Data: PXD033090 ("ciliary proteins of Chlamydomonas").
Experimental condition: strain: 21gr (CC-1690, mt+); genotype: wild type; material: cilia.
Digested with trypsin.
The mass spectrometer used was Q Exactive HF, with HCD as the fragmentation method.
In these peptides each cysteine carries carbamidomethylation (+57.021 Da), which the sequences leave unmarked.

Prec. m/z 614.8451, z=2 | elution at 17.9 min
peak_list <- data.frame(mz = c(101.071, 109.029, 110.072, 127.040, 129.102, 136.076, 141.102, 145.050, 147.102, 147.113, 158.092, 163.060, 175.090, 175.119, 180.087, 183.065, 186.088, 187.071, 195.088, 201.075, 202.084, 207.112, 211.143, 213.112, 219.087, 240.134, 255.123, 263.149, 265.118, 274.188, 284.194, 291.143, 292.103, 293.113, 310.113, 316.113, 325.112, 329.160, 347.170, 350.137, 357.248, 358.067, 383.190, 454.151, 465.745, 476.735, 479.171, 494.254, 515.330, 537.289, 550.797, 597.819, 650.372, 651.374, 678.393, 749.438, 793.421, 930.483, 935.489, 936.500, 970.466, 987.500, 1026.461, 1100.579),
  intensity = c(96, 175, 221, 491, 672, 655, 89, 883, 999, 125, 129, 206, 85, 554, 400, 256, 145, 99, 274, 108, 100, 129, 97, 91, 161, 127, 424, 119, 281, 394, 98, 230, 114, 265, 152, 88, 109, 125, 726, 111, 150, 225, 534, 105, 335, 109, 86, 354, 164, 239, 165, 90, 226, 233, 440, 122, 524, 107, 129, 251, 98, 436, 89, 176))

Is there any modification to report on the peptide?
No, none.

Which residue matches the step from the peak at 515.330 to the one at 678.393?
The distance between the peaks is 163.063, which fits the residue mass of tyrosine (Y), 163.063.

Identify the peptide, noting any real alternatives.
KLGHDYVQLR - 0.99

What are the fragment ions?
Y immonium: 136.08
y1: 175.12
y6: 793.42
y5: 678.39
y8: 987.50
y8²⁺: 494.25
y7²⁺: 465.75
H immonium: 110.07
y9: 1100.58
y9²⁺: 550.80
y4: 515.33
internal GHD: 310.11
y1-NH3: 158.09
y7: 930.48
y8-NH3: 970.47
Q immonium: 101.07

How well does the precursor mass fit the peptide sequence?
Since the calculated m/z is 614.8435, the error works out to +2.6 ppm.